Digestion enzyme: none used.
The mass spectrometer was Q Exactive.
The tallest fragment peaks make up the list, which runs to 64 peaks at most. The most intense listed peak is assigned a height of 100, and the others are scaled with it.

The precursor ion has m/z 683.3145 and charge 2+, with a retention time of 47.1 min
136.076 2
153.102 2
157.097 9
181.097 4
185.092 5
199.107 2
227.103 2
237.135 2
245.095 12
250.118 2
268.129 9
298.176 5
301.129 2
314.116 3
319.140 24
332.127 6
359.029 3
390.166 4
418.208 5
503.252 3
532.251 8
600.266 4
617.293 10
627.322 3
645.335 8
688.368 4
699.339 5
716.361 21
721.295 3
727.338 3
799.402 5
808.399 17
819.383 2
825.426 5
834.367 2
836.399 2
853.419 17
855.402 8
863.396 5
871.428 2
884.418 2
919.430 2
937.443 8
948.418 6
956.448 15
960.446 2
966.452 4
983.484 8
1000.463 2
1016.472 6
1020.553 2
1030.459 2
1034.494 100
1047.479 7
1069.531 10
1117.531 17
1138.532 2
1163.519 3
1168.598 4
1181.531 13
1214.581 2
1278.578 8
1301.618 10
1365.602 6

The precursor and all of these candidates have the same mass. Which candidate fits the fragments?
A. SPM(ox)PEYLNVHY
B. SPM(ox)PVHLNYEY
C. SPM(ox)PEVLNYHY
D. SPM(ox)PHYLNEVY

Option A, SPM(ox)PEYLNVHY.

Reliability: 99%
Matched peaks: 319.140 is y2; 418.208 is y3; 532.251 is y4; 645.335 is y5; 808.399 is y6; 937.443 is y7; 1034.494 is y8; 1181.531 is y9; 1278.578 is y10; 185.092 is b2; 332.127 is b3; 834.367 is b7; 948.418 is b8; 1047.479 is b9; 301.129 is y2-H2O; 919.430 is y7-H2O; 1117.531 is y9-CH4SO; 1163.519 is y9-H2O; 1214.581 is y10-CH4SO; 268.129 is b3-CH4SO; 314.116 is b3-H2O; 884.418 is b8-CH4SO; 983.484 is b9-CH4SO; 1030.459 is b9-NH3; 157.097 is a2; 199.107 is internal PE-CO; 227.103 is internal PE; 237.135 is internal VH; 245.095 is internal PM(ox); 390.166 is internal PEY; 503.252 is internal PEYL; 617.293 is internal PEYLN; 716.361 is internal PEYLNV; 136.076 is immonium Y